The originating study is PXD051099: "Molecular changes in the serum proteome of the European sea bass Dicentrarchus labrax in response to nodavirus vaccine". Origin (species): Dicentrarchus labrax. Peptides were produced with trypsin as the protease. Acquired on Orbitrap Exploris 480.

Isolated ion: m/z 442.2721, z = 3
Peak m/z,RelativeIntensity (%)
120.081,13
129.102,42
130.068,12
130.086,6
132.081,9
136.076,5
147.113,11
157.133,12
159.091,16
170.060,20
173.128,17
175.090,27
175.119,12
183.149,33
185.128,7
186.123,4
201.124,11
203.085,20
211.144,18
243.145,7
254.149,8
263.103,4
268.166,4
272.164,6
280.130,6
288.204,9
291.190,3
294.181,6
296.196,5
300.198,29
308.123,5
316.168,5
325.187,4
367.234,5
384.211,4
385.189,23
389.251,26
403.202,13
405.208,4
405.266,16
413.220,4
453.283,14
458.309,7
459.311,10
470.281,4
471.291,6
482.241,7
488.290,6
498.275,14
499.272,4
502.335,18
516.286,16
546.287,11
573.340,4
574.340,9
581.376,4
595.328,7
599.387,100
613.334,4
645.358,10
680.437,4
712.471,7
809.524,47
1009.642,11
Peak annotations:
147.113 → y1 +K
389.251 → y4 +GGK
502.335 → y5 +L
599.387 → y6 +P
300.198 → y6^2
712.471 → y7 +L
809.524 → y8 +P
405.266 → y8^2
1009.642 → y10 +SL
203.085 → b2 +MA
316.168 → b3 +I
403.202 → b4 +S
516.286 → b5 +L
613.334 → b6 +P
129.102 → y1-18
130.086 → y1-17
385.189 → b4-18
498.275 → b5-18
595.328 → b6-18
175.090 → a2
488.290 → a5
157.133 → int AI-28
173.128 → int IS-28
183.149 → int LP-28
185.128 → int AI
186.123 → int GK
201.124 → int IS
211.144 → int LP
243.145 → int GGK
268.166 → int PLG
325.187 → int PLGG
453.283 → int PLGGK
Putative peptide: MAISLPLPLGGKK - firm, 99%
Mods: none; Theoretical neutral mass: 1323.7948 Da; Bond coverage: 9 of 12; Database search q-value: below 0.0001; Stretches of unproven order: M1-A2, G10-K12